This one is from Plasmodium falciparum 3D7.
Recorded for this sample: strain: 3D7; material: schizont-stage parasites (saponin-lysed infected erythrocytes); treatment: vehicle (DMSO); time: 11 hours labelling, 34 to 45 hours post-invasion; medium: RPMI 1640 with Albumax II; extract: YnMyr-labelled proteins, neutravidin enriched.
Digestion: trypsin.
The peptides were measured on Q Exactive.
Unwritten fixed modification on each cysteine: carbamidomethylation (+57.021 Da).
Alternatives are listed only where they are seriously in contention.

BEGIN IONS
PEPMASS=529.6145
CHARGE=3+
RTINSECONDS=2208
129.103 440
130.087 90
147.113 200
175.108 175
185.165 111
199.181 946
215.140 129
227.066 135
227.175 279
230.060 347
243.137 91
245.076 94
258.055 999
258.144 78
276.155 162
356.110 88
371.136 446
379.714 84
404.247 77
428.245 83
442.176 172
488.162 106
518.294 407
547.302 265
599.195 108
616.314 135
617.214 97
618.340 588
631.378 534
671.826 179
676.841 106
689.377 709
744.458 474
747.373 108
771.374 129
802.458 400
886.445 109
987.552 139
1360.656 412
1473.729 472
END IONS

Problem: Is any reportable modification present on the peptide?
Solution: Negative.

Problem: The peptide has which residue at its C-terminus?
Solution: Lysine, written K.

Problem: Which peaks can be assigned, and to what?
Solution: 147.113 is y1, 276.155 is y2, 404.247 is y3, 518.294 is y4, 631.378 is y5, 744.458 is y6, 987.552 is y8, 616.314 is y10^2, 1360.656 is y11, 1473.729 is y12, 227.175 is b2, 129.103 is y1-H2O, 130.087 is y1-NH3, 258.144 is y2-H2O, 428.245 is y7-H2O^2, 671.826 is y11-H2O^2, 199.181 is a2, 227.066 is int ED-H2O, 245.076 is int ED, 488.162 is int EDEN

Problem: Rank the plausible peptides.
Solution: ILEDENEIINKEK
Confidence: secure

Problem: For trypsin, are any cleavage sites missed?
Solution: 1 found, after K11.

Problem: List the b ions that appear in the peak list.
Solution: b2.

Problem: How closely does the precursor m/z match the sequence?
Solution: We calculate m/z 529.6139, so the error is +1.1 ppm.